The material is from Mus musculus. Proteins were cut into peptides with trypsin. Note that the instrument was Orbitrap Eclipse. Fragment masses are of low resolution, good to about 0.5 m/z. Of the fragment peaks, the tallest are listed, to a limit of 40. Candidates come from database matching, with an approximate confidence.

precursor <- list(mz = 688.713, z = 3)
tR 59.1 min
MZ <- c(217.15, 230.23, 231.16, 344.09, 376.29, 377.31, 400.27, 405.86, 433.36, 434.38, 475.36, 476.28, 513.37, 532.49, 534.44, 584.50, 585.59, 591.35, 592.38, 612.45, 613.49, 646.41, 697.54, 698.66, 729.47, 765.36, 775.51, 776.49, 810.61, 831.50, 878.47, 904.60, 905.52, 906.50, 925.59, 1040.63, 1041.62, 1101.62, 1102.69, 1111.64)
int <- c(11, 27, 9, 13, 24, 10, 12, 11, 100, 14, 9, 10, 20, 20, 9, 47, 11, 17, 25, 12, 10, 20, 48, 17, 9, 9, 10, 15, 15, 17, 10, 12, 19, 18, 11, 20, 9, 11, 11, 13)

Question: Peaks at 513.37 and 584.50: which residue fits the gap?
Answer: Difference 71.13, in line with alanine (A) (residue mass 71.04).

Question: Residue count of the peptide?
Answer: 15 residues long.

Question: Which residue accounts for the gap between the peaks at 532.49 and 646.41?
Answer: The gap equals 113.92 and corresponds to asparagine (N), which has a residue mass of 114.04.

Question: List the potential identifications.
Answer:
1. (+229.16)-GIIAILDDAC(+57.02)M(+15.99)NVGK(+229.16) (prob. 99%)

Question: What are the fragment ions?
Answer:
m/z 217.15: y(2)++
m/z 376.29: y(1)
m/z 400.27: b(2)
m/z 433.36: y(2)
m/z 434.38: y(2) 13C
m/z 513.37: b(3)
m/z 532.49: y(3)
m/z 584.50: b(4)
m/z 585.59: b(4) 13C
m/z 646.41: y(4)
m/z 697.54: b(5)
m/z 698.66: b(5) 13C
m/z 775.51: y(5)-H2O
m/z 776.49: y(12)++ or y(5)-NH3
m/z 810.61: b(6)
m/z 925.59: b(7)
m/z 1040.63: b(8)
m/z 1041.62: b(8) 13C
m/z 1111.64: b(9)

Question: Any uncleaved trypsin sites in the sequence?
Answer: No missed cleavages.